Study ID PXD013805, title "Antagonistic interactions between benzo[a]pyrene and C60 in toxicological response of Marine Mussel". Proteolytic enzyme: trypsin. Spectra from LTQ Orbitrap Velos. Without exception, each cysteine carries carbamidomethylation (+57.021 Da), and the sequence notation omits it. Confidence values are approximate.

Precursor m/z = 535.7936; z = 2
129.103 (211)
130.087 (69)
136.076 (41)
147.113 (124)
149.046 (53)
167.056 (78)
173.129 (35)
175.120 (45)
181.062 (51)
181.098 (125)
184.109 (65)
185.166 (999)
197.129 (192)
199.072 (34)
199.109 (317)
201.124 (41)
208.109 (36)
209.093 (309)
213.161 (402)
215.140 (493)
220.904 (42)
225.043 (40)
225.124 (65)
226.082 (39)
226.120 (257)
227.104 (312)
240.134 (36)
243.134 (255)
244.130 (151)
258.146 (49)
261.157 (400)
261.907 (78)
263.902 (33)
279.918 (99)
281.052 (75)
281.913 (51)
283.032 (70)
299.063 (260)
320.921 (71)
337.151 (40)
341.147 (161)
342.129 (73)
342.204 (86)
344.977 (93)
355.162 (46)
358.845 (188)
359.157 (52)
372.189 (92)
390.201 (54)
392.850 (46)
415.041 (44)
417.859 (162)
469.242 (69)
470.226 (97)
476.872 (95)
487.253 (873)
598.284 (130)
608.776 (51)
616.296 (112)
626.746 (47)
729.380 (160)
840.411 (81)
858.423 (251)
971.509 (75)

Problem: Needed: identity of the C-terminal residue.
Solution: Lysine (K).

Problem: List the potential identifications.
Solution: VLELEPENK (0.99)

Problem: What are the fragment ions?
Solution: 129.103 [y1-18] | 130.087 [y1-17] | 147.113 [y1] | 185.166 [a2] | 199.109 [int EP-28] | 209.093 [int EP-18] | 213.161 [b2] | 215.140 [int LE-28] | 225.124 [int LE-18] | 227.104 [int EP] | 243.134 [int LE] | 244.130 [y4(2+)] | 261.157 [y2] | 341.147 [int PEN] | 342.204 [b3] | 372.189 [y3-18] | 390.201 [y3] | 469.242 [y4-18] | 470.226 [y4-17] | 487.253 [y4] | 598.284 [y5-18] | 616.296 [y5] | 729.380 [y6] | 840.411 [y7-18] | 858.423 [y7] | 971.509 [y8]

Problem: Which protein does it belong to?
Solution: FK506-binding protein 4/5 (MGAL_10B038088, A0A8B6G5C9), residues 40 to 48.

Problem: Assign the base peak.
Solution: m/z 185.166 is due to a2, that is, the first 2 residues (VL), charge 1+, minus CO.

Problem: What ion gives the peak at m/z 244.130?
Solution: m/z 244.130 is labelled y4(2+), which refers to the last 4 residues (PENK), charge 2+.

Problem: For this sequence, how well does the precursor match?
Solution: Using the theoretical m/z of 535.7900, one obtains an error of +6.6 ppm.